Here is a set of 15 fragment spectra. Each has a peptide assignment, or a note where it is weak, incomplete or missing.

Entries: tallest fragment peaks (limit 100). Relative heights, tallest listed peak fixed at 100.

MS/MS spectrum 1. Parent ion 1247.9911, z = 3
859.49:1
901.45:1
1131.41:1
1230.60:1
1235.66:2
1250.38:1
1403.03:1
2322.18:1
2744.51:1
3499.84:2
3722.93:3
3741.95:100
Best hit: ELATLQQQSPEHSLTHPELTVAVEMLSSVALINR, probability 60%; else anything else, probability 40%
Annotated peaks:
y8	859.49
b21-H2O	2322.18
y32	3499.84
prec	3741.95

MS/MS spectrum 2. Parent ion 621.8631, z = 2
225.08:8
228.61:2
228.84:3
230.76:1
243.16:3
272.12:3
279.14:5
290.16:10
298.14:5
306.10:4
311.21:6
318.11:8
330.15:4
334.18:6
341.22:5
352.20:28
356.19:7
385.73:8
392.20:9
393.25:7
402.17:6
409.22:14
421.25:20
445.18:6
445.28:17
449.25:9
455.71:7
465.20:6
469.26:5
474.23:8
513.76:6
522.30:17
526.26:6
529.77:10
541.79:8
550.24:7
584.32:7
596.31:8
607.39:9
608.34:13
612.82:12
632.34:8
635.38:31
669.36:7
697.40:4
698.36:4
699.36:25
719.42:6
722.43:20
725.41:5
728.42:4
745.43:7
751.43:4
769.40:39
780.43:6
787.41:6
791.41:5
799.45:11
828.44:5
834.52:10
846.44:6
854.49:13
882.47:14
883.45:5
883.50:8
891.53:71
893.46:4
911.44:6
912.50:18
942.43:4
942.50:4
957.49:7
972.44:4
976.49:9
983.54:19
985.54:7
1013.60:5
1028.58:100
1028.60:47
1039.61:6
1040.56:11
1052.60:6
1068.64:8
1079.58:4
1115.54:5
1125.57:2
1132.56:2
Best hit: TIHGLIYNALK, probability 99%
Chemical formula: C58H95N15O15
Intensity explained: 38%
Annotated peaks:
b3	352.20
b4	409.22
y4	445.28
b5	522.30
a6	607.39
y5	608.34
b6	635.38
b7-H2O	780.43
y7	834.52
y8	891.53
b8	912.50
b9	983.54
y9	1028.58
b10-NH3	1079.58

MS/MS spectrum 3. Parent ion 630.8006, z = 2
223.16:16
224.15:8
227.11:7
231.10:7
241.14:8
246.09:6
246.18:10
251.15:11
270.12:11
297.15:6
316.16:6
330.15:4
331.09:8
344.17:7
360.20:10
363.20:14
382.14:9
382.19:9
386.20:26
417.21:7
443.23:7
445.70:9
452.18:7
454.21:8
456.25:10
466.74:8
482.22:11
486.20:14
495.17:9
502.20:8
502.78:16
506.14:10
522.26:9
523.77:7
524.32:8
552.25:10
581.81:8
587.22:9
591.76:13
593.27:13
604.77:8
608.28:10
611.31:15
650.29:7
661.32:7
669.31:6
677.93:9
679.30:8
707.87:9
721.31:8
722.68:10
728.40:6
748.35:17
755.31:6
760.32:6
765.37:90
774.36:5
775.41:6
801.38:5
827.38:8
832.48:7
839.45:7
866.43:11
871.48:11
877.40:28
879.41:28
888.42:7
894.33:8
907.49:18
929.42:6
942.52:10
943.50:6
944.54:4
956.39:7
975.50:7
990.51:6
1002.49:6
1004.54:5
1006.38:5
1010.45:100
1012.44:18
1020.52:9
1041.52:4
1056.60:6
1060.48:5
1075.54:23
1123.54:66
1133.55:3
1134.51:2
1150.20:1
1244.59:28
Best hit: HLMNPYGSWR, probability 99%
Chemical formula: C57H81N17O14S
Intensity explained: 32%
Protein match: Large ribosomal subunit protein mL45 (Mrpl45, Q9D0Q7)
Annotated peaks:
a2	223.16
b2	251.15
b5^2	297.15
y2-NH3	344.17
b3	382.19
y6-NH3	748.35
y6	765.37
y7	879.41
y8	1010.45
y9	1123.54

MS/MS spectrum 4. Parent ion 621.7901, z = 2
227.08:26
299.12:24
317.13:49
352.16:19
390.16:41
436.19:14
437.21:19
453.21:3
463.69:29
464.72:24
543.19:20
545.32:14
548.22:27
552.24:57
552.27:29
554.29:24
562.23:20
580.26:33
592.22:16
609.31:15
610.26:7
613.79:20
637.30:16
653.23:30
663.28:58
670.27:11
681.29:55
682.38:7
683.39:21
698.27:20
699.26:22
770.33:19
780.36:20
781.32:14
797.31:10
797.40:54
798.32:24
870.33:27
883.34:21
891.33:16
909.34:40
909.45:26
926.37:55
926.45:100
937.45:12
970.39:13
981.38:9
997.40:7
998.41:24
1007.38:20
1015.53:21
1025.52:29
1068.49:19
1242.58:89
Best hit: C[Carbamidomethyl]GVEDHVEAVK, probability 99%
Chemical formula: C51H83N15O19S
Intensity explained: 33%
Annotated peaks:
b3-H2O	299.12
b3	317.13
int. DHV	352.16
b7-H2O^2	390.16
b8^2	463.69
b5-H2O	543.19
y5	545.32
y6	682.38
b6	698.27
b7	797.31
y7	797.40
b8	926.37
y8	926.45
b9	997.40
y9	1025.52

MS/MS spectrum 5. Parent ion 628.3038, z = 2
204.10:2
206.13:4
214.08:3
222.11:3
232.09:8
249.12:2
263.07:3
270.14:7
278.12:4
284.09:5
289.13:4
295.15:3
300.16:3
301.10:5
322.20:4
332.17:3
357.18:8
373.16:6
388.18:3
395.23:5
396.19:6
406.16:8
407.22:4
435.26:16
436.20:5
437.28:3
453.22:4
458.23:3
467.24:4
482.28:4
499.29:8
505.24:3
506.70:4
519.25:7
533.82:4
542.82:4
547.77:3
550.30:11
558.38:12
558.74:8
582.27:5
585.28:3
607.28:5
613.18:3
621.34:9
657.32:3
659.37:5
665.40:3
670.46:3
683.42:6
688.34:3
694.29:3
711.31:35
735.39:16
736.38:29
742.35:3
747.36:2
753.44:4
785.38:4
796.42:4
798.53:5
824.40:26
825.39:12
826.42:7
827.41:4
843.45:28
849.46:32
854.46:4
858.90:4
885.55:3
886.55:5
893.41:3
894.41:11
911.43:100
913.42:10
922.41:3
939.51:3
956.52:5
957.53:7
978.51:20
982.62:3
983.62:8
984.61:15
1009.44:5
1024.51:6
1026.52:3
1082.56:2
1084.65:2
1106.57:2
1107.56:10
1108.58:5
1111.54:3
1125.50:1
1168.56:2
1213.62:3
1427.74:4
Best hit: SGSLSIEEFMR, probability 99%
Chemical formula: C53H86N14O19S
Intensity explained: 32%
Protein match: Calcineurin subunit B type 2 (Ppp3r2, Q63811)
Annotated peaks:
a3	204.10
b3-H2O	214.08
b3	232.09
y2-NH3	289.13
int. EEF	406.16
y3-NH3	436.20
y3	453.22
y4	582.27
y5-NH3	694.29
y5	711.31
y6	824.40
y7-H2O	893.41
y7-NH3	894.41
y7	911.43
y8	1024.51
y9	1111.54
y10	1168.56

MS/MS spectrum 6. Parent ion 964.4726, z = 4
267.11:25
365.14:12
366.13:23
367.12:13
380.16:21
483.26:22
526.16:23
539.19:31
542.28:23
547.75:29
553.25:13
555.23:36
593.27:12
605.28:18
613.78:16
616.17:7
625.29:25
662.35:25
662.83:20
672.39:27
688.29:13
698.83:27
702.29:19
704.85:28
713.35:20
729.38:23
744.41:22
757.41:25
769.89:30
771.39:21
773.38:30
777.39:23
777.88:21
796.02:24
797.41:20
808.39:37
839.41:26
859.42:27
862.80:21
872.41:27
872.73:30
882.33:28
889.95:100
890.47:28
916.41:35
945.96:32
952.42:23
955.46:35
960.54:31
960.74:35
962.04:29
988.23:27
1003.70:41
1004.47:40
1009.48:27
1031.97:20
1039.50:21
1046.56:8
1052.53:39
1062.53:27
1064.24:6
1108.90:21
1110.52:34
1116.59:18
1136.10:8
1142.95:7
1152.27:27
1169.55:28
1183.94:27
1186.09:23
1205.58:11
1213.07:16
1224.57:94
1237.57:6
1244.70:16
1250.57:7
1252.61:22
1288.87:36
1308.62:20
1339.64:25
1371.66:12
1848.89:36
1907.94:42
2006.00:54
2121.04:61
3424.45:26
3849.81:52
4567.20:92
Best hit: YEISPDKEYVLFSYNVEPVYQHSHTGYYVLSK, probability 60%; else anything else, probability 40%
Annotated peaks:
b13-H2O^2	777.39
b13-NH3^2	777.88
b14-NH3^2	859.42
y15^2	889.95
b15-NH3^2	916.41
y16-NH3^2	945.96
b25^3	1009.48
y18-NH3^2	1052.53
y20^2	1186.09
b10	1224.57
b15	1848.89
y16	1907.94
y18	2121.04

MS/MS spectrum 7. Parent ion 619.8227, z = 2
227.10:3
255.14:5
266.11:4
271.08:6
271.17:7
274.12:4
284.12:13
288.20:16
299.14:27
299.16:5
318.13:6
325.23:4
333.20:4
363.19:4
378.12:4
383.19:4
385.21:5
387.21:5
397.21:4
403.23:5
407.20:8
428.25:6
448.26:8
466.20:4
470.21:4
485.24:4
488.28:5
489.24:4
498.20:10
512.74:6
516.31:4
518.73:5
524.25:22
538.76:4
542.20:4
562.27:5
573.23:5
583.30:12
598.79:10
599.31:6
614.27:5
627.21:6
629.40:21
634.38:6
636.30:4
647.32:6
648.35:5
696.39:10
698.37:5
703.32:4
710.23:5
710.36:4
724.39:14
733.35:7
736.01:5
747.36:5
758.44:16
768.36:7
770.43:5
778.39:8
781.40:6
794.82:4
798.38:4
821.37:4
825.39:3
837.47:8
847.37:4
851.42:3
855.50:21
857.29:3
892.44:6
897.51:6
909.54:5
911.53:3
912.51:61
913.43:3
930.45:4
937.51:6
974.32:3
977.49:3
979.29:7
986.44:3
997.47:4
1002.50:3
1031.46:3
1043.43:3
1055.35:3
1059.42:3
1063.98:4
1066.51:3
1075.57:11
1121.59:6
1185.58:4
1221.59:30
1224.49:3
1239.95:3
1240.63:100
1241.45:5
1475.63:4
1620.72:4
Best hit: YYGPELIDLR, probability 99%
Chemical formula: C58H87N13O17
Intensity explained: 29%
Protein match: Angiotensin-converting enzyme-like protein Ace3 (Ace3, D0G895)
Annotated peaks:
int. GPE-H2O	266.11
y2-NH3	271.17
int. GPE	284.12
y2	288.20
a2	299.14
int. GPEL	397.21
y3	403.23
y7^2	428.25
y4	516.31
y5	629.40
y6	758.44
y7-H2O	837.47
y7	855.50
y8	912.51
y9	1075.57

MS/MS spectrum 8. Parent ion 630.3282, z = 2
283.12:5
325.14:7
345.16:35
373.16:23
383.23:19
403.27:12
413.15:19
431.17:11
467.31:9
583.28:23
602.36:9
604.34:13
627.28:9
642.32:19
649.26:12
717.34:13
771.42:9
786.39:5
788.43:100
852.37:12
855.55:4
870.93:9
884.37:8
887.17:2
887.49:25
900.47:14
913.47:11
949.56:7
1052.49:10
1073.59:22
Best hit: WWVWNEVLK, probability 99%
Chemical formula: C64H86N14O13
Intensity explained: 46%
Protein match: Adenylate kinase 9 (Ak9, G3UYQ4)
Annotated peaks:
a2	345.16
b2	373.16
y5	602.36
y6	788.43
b6-NH3	884.37
y7	887.49
y8	1073.59

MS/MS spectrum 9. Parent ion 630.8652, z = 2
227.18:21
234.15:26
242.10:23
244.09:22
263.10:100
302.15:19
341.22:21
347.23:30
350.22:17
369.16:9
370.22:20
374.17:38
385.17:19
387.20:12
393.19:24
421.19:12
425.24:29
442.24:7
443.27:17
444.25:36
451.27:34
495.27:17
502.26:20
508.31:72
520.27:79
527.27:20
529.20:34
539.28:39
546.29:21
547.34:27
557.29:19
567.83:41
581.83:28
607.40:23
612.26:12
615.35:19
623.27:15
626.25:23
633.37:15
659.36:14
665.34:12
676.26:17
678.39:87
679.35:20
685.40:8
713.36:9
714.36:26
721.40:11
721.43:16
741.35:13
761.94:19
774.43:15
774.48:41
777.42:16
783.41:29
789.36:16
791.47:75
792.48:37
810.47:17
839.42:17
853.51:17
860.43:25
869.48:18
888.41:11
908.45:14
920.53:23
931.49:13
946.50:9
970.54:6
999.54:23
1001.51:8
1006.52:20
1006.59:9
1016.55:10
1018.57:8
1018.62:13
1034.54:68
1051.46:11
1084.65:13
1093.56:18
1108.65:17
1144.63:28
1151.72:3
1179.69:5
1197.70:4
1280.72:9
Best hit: LINEIMSIISK, probability 99%
Chemical formula: C56H101N13O17S
Intensity explained: 22%
Protein match: Fibrous sheath-interacting protein 2 (Fsip2, A2ARZ3)
Annotated peaks:
b2	227.18
y2	234.15
b3	341.22
y3	347.23
y5	547.34
y6	678.39
y7-NH3	774.43
b7-H2O	783.41
y7	791.47
y8	920.53
y9-H2O	1016.55
y9	1034.54

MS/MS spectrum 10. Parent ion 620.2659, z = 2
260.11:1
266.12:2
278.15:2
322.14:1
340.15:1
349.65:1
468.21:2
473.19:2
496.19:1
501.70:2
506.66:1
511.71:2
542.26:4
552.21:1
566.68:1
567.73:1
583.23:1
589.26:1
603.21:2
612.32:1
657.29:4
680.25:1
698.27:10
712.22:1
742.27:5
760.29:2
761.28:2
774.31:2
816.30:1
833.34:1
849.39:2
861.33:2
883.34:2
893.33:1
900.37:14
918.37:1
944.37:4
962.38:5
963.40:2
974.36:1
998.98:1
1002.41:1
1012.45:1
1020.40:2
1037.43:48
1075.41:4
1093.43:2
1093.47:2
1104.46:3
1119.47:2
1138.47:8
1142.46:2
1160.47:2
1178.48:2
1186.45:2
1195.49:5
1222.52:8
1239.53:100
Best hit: TTHQDDYTMK, probability 99%
Chemical formula: C51H78N14O20S
Intensity explained: 76%
Protein match: Stabilizer of axonemal microtubules 1 (Saxo1, B1AXP3)
Annotated peaks:
int. HQ	266.12
y2	278.15
b3-H2O	322.14
b6^2	349.65
b4	468.21
b8-NH3^2	473.19
y4	542.26
b5	583.23
y5	657.29
b6-H2O	680.25
b6	698.27
b7	861.33
y7-NH3	883.34
y7	900.37
b8-H2O	944.37
b8	962.38
y8-NH3	1020.40
y8	1037.43
b9-H2O	1075.41
b9	1093.43
y9	1138.47
prec	1239.53

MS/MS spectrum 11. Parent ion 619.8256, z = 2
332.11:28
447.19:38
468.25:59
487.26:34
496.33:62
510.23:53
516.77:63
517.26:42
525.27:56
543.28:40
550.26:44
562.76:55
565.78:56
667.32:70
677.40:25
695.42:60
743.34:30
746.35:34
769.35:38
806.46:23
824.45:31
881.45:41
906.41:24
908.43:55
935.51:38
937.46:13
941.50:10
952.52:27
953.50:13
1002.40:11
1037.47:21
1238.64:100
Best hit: TANQEQAIVHK, probability 90%
Chemical formula: C52H87N17O18
Intensity explained: 39%
Protein match: Protein-lysine N-trimethyltransferase SMYD5 (Smyd5, Q3TYX3)
Annotated peaks:
y8-NH3^2	468.25
y4	496.33
y9-NH3^2	525.27
y6	695.42
b7	743.34
y7-H2O	806.46
y7	824.45
y8-NH3	935.51
b9-H2O	937.46
y8	952.52
prec	1238.64

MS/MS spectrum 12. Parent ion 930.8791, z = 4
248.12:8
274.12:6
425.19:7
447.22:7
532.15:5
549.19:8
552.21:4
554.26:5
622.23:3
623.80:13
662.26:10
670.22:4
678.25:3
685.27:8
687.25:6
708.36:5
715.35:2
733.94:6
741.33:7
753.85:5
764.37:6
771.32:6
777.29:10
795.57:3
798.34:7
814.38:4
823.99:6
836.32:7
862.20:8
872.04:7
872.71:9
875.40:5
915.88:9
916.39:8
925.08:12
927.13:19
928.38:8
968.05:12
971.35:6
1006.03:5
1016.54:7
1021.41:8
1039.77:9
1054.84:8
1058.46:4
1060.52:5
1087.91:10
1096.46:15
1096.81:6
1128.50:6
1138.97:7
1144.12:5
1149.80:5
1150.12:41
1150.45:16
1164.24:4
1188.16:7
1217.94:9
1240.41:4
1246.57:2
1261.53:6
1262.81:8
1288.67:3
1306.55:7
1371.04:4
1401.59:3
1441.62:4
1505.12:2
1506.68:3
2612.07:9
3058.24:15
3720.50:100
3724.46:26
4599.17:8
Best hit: C[Carbamidomethyl]LC[Carbamidomethyl]DLYM[Oxidation]HPYC[Carbamidomethyl]C[Carbamidomethyl]C[Carbamidomethyl]DLHPYPYC[Carbamidomethyl]LC[Carbamidomethyl]YSKR, probability 90%
Chemical formula: C159H230N42O46S8
Intensity explained: 28%
Protein match: Outer dense fiber protein 1 (Odf1, Q61999)
Annotated peaks:
b2	274.12
y9^2	623.80
b5	662.26
b10^2	685.27
y11^2	753.85
y16^2	1096.46
y25^3	1149.80
y9	1246.57
y19^2	1306.55
y11	1506.68
y19	2612.07
prec	3720.50

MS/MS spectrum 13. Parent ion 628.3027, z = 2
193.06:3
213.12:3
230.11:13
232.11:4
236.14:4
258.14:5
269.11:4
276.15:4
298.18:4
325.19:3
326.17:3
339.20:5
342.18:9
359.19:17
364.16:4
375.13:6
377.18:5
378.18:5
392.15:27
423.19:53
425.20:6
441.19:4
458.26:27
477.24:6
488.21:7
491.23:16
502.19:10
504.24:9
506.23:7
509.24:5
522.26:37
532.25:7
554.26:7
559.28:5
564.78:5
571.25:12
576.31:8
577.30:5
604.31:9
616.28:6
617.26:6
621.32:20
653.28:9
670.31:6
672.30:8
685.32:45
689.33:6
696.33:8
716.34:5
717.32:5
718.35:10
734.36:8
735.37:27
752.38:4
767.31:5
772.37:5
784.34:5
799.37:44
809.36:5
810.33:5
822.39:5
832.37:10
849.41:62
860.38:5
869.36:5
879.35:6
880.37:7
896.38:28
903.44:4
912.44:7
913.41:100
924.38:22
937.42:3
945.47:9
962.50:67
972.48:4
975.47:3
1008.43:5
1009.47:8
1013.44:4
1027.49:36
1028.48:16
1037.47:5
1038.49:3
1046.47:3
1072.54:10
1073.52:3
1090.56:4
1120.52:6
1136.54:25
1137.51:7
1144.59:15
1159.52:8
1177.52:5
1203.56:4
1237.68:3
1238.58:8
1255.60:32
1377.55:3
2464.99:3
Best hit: TQINNYVM[Oxidation]EK, probability 99%
Chemical formula: C53H86N14O19S
Intensity explained: 57%
Protein match: Serine (or cysteine) peptidase inhibitor, clade A, member 1F (Serpina1f, G3X9Z5)
Annotated peaks:
b2	230.11
y2-H2O	258.14
y2	276.15
b3-H2O	325.19
int. INN	342.18
int. NNY	392.15
y3	423.19
y4-CH4SO	458.26
int. NNYV	491.23
y4	522.26
b5-NH3	554.26
y5-CH4SO	621.32
y5	685.32
b6-H2O	716.34
b6-NH3	717.32
y6-CH4SO	735.37
y6	799.37
y7-CH4SO	849.41
y7-NH3	896.38
y7	913.41
y8-CH4SO	962.50
y8-NH3	1009.47
y9-CH4SO	1090.56
y9-H2O	1136.54
prec	1255.60

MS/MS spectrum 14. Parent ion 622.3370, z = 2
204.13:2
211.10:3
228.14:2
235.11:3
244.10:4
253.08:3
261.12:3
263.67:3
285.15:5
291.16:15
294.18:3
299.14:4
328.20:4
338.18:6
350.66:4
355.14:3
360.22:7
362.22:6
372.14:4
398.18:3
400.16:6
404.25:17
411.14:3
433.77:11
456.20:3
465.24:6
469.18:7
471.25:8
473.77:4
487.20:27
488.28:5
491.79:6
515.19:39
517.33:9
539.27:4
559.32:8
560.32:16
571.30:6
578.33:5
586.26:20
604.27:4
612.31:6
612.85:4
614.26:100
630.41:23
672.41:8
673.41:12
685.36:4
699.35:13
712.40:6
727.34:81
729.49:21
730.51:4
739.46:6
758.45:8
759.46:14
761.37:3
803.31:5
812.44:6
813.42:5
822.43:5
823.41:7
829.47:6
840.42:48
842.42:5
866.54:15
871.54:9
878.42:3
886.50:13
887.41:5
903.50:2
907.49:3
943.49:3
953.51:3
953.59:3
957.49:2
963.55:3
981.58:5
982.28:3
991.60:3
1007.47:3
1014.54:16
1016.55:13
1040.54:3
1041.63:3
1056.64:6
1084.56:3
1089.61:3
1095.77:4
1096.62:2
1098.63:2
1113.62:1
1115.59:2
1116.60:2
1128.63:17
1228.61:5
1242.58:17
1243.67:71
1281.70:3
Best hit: DFDHVILLSGK, probability 99%
Chemical formula: C57H90N14O17
Intensity explained: 56%
Protein match: Disintegrin and metalloproteinase domain-containing protein 7 (Adam7, O35227)
Annotated peaks:
y2	204.13
a2	235.11
y3	291.16
int. FDH	400.16
y4	404.25
y8^2	433.77
b4	515.19
y5	517.33
a5	586.26
b5	614.26
y6	630.41
a6	699.35
b6	727.34
y7	729.49
b7-H2O	822.43
b7	840.42
y8	866.54
b8	953.51
y9-H2O	963.55
y9	981.58
b9	1040.54
y10	1128.63
prec	1243.67

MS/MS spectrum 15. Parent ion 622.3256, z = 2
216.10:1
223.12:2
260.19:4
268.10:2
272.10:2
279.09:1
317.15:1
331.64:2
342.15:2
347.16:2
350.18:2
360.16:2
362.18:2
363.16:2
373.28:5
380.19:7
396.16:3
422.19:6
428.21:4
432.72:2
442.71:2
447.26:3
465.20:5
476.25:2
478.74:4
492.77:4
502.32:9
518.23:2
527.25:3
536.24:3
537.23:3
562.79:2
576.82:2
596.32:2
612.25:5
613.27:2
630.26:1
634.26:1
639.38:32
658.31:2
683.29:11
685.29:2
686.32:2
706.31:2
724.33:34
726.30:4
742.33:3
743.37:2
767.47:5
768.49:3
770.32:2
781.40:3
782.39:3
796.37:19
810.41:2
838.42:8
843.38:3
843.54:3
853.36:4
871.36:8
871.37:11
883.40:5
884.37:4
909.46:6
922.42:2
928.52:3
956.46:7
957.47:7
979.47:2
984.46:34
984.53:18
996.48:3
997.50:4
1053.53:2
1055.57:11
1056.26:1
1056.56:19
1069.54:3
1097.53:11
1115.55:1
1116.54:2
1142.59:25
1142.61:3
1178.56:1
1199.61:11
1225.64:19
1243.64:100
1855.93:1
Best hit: TSAGC[Carbamidomethyl]KHELLK, probability 99%
Chemical formula: C52H90N16O17S
Intensity explained: 59%
Protein match: Cysteine-rich secretory protein 2 (Crisp2, P16563)
Annotated peaks:
y2	260.19
b4	317.15
b7-NH3^2	363.16
y3	373.28
int. HEL	380.19
y8^2	492.77
y4	502.32
y10-H2O^2	562.79
y5	639.38
b7-H2O	724.33
b7	742.33
y6	767.47
a8	843.38
b8-H2O	853.36
b8	871.37
a9	956.46
a9 13C	957.47
b9	984.46
y8	984.53
y9	1055.57
a10	1069.54
b10	1097.53
y10	1142.59
prec	1243.64

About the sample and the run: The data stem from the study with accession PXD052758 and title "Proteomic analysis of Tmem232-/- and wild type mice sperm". Organism: Mus musculus. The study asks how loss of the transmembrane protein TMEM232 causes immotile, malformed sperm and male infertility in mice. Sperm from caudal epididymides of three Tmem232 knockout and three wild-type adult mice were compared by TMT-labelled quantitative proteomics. Peptides were generated by digestion with trypsin. The instrument in this experiment was timsTOF Pro. Note that fragments of known charge are reported as if singly charged.